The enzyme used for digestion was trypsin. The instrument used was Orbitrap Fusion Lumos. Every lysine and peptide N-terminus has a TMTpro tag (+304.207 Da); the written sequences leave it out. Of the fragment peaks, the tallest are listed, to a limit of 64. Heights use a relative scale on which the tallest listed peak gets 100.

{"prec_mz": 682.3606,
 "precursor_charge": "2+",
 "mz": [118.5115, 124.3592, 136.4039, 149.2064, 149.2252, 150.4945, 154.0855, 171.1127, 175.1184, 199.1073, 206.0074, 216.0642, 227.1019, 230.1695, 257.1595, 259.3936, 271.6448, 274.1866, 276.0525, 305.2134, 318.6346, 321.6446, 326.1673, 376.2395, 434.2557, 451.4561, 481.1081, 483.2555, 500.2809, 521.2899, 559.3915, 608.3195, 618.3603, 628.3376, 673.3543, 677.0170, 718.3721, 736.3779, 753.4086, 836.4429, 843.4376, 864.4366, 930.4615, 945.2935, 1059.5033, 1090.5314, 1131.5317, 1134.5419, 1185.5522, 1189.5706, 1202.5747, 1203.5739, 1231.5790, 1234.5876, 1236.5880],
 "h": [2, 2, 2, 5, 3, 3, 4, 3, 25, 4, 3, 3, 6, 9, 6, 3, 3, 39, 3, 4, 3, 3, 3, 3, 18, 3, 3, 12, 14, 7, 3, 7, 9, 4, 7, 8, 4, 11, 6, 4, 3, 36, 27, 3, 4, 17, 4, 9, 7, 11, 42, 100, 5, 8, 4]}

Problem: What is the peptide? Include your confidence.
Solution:
1) ESSQQPEVR: almost certain

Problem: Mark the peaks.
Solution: y1+ = 175.1184, int PE-CO = 199.1073, int PE = 227.1019, y2-NH3+ = 257.1595, y2+ = 274.1866, cleaved tag = 305.2134, int PEV = 326.1673, b1+ = 434.2557, y4-NH3+ = 483.2555, y4+ = 500.2809, b2+ = 521.2899, b3+ = 608.3195, y5+ = 628.3376, prec-H2O++ = 673.3543, b4-H2O+ = 718.3721, b4+ = 736.3779, a5+ = 836.4429, y7+ = 843.4376, b5+ = 864.4366, y8+ = 930.4615, b7+ = 1090.5314